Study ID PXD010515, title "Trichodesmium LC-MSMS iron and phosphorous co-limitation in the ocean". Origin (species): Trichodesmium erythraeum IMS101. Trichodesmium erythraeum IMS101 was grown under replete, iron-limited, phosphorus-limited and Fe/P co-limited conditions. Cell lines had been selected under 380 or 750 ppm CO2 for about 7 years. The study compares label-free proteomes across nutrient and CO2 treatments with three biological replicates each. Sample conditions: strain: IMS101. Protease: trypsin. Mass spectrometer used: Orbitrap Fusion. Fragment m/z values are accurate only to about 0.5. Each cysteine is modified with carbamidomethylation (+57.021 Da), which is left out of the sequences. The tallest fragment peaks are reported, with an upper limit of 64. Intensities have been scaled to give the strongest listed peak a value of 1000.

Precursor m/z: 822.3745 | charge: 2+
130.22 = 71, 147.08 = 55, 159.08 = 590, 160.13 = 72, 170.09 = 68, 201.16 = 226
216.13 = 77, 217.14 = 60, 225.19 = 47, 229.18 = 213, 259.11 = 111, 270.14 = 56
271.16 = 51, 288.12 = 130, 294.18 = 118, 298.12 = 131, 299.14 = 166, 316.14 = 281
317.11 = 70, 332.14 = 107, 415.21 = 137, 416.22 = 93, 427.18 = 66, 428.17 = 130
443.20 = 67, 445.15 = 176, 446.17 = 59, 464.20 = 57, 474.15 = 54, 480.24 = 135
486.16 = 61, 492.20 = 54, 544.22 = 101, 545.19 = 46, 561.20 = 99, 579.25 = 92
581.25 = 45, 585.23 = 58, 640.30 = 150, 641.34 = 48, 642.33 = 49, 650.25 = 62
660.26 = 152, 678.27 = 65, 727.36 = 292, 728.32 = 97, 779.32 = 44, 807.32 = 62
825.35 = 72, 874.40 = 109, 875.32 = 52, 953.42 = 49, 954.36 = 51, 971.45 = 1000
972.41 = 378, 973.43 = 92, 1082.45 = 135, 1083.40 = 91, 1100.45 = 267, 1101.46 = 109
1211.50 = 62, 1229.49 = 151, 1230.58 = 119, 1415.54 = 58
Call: VEWEEPFSCSVFK - confident, 99%
Modified residues: only the fixed ones
Molecular formula: C76H106N16O23S
Calculated mass: 1642.7337 Da
Error: +0.4 ppm
Matched intensity: 62%
Backbone bonds with an ion: 10 of 12
Source protein: Methyltransferase type 12 (Tery_1776, Q114N9)
Residues: 32-44
Protein's organism: Trichodesmium erythraeum
Precursor neutral mass: 1642.734 Da
Peak labels: y1-17 at 130.22, y1 at 147.08, immonium W at 159.08, a2 at 201.16, b2 at 229.18, y2 at 294.18, b3 at 415.21, y4 at 480.24, y8^2 at 486.16, b4 at 544.22, b4 M+1 at 545.19, y5 at 640.30, y5 M+1 at 641.34, y6 at 727.36, y6 M+1 at 728.32, y7 at 874.40, y7 M+1 at 875.32, y8-18 at 953.42, y8-17 at 954.36, y8 at 971.45, y8 M+1 at 972.41, y9-18 at 1082.45, y9-18 M+1 at 1083.40, y9 at 1100.45, y9 M+1 at 1101.46, y10-18 at 1211.50, y10 at 1229.49, y10 M+1 at 1230.58, y11 at 1415.54